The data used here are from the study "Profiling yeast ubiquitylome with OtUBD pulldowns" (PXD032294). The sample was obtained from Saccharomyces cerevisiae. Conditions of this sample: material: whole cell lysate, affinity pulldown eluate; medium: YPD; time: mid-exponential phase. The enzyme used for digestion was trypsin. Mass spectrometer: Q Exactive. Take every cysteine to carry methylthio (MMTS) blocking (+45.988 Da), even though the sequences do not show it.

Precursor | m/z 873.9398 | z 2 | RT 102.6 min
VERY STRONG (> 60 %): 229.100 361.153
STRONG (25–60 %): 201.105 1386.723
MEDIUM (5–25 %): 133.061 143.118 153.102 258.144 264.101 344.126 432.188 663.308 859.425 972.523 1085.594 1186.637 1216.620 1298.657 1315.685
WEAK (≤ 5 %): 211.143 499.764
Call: VAPEEHPVLLTEAPMN (confidence 0.99)
Modified residues: none
Monoisotopic mass: 1745.8658 Da
Share of listed intensity explained: 90%
Taxon: Saccharomyces cerevisiae
Residues whose order the peaks leave open: V1-H6, P7-V8
Identified fragments:
ion	m/z
y1	133.061
a2	143.118
b2-H2O	153.102
int PM-CO	201.105
int PM	229.100
y2	264.101
y3-NH3	344.126
y3	361.153
y4	432.188
b6	663.308
b8	859.425
b10	1085.594
b11	1186.637
b12	1315.685
b13	1386.723